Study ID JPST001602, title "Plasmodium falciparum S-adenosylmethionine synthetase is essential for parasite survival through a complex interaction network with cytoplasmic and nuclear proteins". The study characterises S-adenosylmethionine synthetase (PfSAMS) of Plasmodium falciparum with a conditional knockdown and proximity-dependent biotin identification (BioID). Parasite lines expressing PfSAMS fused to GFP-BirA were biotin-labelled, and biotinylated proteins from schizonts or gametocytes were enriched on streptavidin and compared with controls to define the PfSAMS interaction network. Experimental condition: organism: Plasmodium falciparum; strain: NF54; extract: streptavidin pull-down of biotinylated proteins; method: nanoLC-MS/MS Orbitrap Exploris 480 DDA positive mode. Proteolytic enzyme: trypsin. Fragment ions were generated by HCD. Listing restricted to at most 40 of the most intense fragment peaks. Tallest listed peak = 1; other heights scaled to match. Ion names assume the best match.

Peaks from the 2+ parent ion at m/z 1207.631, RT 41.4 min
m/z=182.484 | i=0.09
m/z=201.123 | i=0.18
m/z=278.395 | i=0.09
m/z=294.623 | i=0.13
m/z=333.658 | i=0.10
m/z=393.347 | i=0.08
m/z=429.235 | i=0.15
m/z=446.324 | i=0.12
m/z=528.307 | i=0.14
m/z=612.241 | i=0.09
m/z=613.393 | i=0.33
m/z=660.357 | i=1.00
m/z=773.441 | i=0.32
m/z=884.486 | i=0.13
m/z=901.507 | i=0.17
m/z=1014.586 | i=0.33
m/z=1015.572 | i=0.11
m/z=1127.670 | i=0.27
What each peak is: 660.357 y6; 773.441 y7 +L; 901.507 y8 +Q; 1014.586 y9 +L; 1127.670 y10 +I; 201.123 b2 +SL; 429.235 b4 +LD; 528.307 b5 +V
What it could be:
#1 SLLDVQEEC(+57.02)NVILQLPTEVSK (0.90)
Modified residues: carbamidomethylation on C9; Calculated mass: 2413.2410 Da; Share of listed intensity explained: 67%; Backbone bonds with an ion: 8 of 20; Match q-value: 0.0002